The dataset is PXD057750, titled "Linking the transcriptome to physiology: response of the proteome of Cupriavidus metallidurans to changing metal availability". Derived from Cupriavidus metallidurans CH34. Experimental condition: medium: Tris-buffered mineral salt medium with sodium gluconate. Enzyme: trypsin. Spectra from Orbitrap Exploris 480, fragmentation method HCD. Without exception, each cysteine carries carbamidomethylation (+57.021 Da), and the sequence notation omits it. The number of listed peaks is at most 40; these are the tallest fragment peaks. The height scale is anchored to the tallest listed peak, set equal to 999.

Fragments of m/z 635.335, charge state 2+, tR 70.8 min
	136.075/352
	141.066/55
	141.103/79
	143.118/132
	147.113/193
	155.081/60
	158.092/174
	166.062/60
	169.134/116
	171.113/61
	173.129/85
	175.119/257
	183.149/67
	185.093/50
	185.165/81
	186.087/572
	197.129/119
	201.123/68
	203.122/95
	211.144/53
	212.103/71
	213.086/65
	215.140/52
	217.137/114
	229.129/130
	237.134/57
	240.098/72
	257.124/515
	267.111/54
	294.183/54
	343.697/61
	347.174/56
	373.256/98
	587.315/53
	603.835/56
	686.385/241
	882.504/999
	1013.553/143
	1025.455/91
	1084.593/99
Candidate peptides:
1. NAAMPVPTDVVR, probability 0.99
Modifications: none | Molecular formula: C54H92N16O17S | Explained intensity: 63% | Cleavages seen: 6 of 11 | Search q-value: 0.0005 | Source protein: Exodeoxyribonuclease III (Xth) (xthA2, Q1LP51) | Residues whose order the peaks leave open: N1-A2, P5-V6, P7-D9
Assigned peaks: 158.092 = a2+, 169.134 = int(PV-CO), 175.119 = y1+, 186.087 = b2+, 197.129 = int(PV), 229.129 = a3+, 240.098 = b3-NH3+, 257.124 = b3+, 294.183 = int(PVP), 343.697 = y6++, 373.256 = y3+, 686.385 = y6+, 882.504 = y8+, 1013.553 = y9+, 1084.593 = y10+